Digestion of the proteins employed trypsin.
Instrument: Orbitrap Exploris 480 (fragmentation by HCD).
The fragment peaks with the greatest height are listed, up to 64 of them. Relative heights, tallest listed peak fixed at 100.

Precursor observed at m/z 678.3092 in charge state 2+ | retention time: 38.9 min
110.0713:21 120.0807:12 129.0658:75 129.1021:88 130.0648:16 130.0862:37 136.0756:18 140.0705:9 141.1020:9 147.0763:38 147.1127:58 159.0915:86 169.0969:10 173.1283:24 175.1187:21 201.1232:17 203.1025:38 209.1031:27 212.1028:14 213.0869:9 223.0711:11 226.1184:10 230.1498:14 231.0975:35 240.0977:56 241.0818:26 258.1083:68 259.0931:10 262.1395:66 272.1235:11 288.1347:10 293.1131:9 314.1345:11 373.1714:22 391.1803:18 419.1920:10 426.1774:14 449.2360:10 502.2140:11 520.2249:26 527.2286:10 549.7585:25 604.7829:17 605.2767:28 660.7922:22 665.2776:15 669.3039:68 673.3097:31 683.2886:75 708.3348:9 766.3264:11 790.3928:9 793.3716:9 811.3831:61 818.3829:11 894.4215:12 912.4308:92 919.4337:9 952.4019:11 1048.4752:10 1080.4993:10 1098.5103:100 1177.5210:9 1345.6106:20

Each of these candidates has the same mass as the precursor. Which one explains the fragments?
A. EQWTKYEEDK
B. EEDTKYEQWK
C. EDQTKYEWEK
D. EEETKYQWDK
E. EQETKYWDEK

Final answer: A, EQWTKYEEDK.

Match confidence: very high
Matched peaks: 129.1021 = y1-H2O, 130.0862 = y1-NH3, 136.0756 = imm Y, 147.1127 = y1, 159.0915 = imm W, 230.1498 = TK internal, 231.0975 = EE-CO internal, 240.0977 = b2-H2O, 241.0818 = b2-NH3, 258.1083 = b2, 259.0931 = EE internal, 262.1395 = y2, 288.1347 = WT internal, 293.1131 = YE internal, 373.1714 = y3-H2O, 391.1803 = y3, 426.1774 = b3-H2O, 502.2140 = y4-H2O, 520.2249 = y4, 527.2286 = b4-H2O, 549.7585 = y8++, 604.7829 = y9-H2O++, 605.2767 = y9-NH3++, 665.2776 = y5-H2O, 669.3039 = parent-H2O++, 683.2886 = y5, 793.3716 = y6-H2O, 811.3831 = y6, 818.3829 = b6-H2O, 894.4215 = y7-H2O, 912.4308 = y7, 1080.4993 = y8-H2O, 1098.5103 = y8